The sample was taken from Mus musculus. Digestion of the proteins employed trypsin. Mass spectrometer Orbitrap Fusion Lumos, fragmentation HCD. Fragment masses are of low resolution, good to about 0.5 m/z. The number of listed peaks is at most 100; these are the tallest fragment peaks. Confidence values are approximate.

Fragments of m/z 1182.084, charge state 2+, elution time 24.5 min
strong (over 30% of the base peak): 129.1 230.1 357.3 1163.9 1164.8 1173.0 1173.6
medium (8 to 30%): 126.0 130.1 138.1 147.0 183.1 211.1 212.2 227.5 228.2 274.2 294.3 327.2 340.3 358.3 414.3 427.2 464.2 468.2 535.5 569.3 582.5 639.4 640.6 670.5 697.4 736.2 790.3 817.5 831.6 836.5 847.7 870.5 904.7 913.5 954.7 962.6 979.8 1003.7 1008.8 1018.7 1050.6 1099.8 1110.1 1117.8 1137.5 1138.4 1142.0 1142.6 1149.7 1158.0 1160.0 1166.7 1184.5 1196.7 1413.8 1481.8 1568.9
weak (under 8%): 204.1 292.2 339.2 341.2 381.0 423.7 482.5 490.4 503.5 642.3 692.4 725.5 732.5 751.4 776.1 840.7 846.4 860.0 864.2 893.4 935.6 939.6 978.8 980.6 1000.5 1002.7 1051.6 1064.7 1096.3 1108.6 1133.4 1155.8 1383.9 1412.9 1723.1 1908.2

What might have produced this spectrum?
EPTKPLESPTSPVSNETTSSFK (prob. 0.99)

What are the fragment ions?
y1-H2O+ at 129.1 | y1+ at 147.0 | b2+ at 227.5 | y2+ at 294.3 | y4+ at 468.2 | b5-H2O+ at 535.5 | y5+ at 569.3 | y12++ at 642.3 | y6+ at 670.5 | y14-H2O++ at 732.5 | y15-H2O++ at 776.1 | y16-H2O++ at 840.7 | b16++ at 847.7 | y8+ at 913.5 | y18++ at 954.7 | b9-NH3+ at 962.6 | b9+ at 979.8 | b9+ isotope at 980.6 | y9+ at 1000.5 | y19++ at 1018.7 | y10+ at 1099.8 | y21-H2O++ at 1108.6 | y21++ at 1117.8 | b11-H2O+ at 1149.7 | p-H2O++ at 1173.0 | y11+ at 1196.7 | y14+ at 1481.8 | y15+ at 1568.9 | y18+ at 1908.2

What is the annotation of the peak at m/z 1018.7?
The ion at m/z 1018.7 is y19++, corresponding to the last 19 residues (KPLESPTSPVSNETTSSFK), charge 2+.

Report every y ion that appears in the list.
y1, y2, y4, y5, y6, y8, y9, y10, y11, y12, y14, y15, y18, y19 and y21.

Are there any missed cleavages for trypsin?
No site was missed.

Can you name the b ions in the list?
b2, b9 and b16.